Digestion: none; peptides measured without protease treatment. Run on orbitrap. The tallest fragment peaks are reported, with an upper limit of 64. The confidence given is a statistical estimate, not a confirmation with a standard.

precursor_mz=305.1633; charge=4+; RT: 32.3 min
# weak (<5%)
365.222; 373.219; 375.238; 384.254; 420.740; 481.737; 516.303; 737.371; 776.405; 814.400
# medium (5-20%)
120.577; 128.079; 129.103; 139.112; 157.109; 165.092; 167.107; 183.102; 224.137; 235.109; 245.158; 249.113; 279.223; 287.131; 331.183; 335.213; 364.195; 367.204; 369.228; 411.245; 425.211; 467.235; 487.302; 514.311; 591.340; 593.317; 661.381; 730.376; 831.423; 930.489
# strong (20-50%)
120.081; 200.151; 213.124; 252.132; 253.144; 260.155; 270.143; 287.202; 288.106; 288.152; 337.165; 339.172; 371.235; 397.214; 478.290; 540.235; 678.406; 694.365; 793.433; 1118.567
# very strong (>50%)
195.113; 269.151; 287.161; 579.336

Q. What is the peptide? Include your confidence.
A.
1. RMHDFRRTV, probability 99%

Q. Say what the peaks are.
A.
120.081 imm. F
260.155 a2
270.143 b2-H2O
288.152 b2
375.238 y3
397.214 y6++
425.211 b3
514.311 y4-NH3
540.235 b4
661.381 y5-NH3
678.406 y5
776.405 y6-NH3
793.433 y6
930.489 y7

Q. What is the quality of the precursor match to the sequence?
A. Compared with the calculated m/z (305.1635), the error amounts to -0.5 ppm.

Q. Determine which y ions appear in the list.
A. y3, y5, y6 and y7.

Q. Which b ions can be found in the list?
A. b2, b3 and b4.

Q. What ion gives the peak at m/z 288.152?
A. The peak at m/z 288.152 belongs to b2, i.e. the first 2 residues (RM), charge 1+.